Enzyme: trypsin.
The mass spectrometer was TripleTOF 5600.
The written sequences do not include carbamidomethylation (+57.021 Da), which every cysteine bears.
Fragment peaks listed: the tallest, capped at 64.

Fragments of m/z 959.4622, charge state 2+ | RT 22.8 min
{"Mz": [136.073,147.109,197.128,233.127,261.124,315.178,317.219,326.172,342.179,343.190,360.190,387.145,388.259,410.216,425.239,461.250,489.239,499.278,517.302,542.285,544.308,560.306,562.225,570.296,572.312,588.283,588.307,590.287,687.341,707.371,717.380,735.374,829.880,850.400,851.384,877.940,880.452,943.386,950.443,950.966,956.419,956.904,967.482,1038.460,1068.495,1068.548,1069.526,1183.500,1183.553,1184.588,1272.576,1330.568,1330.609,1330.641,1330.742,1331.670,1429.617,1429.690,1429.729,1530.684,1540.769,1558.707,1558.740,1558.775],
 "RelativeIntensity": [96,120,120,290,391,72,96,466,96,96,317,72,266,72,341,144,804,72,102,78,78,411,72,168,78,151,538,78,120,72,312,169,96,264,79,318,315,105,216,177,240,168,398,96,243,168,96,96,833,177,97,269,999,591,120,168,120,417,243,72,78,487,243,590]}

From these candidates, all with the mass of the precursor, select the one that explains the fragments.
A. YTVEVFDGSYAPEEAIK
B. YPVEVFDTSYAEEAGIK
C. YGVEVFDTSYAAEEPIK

The answer is B. Matched b and y fragment ions: 2 for A, 20 for B and 2 for C.

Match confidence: 99%
Explained peaks:
136.073  imm Y
197.128  internal-PV
233.127  a2
261.124  b2
317.219  y3
326.172  internal-PVE
342.179  b3-H2O
360.190  b3
388.259  y4
425.239  internal-PVEV
489.239  b4
499.278  y5-H2O
517.302  y5
570.296  b5-H2O
572.312  internal-PVEVF
588.307  b5
687.341  internal-PVEVFD
717.380  y7
735.374  b6
850.400  b7
877.940  y16(2+)
880.452  y8
950.443  p-H2O(2+)
967.482  y9
1038.460  b9
1183.553  y11
1272.576  b11
1330.609  y12
1429.690  y13
1530.684  b13
1558.740  y14